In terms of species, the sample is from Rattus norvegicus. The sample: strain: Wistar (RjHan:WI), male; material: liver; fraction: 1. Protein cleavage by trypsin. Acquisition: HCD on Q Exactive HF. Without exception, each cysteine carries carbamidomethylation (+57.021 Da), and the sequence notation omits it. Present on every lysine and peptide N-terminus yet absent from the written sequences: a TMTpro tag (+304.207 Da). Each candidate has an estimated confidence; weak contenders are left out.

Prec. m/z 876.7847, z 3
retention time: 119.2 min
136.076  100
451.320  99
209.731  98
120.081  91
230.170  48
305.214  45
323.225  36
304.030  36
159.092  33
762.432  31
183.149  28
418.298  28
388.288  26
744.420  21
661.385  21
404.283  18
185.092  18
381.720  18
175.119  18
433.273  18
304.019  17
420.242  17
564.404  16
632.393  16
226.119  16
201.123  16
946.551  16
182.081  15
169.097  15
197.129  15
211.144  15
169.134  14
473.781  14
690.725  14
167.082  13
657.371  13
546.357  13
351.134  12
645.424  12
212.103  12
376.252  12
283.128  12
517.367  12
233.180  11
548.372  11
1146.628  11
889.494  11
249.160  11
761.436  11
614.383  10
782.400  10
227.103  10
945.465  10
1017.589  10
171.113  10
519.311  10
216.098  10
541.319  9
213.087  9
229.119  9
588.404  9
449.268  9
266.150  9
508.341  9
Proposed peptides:
  QIDTLAAEYPSVTNYLYVTY: 90%
Modified residues: only the fixed ones
Measured neutral mass: 2627.332 Da
Cleavage: one end was not made by the enzyme
Order not shown by the fragments: L5-A6, Y9-V18
Identified fragments:
136.076: immonium Y
305.214: cleaved tag
762.432: b4
744.420: b4-H2O
661.385: b3
433.273: b1
946.551: b6
182.081: y1
546.357: b2
283.128: y2
1146.628: b8
1017.589: b7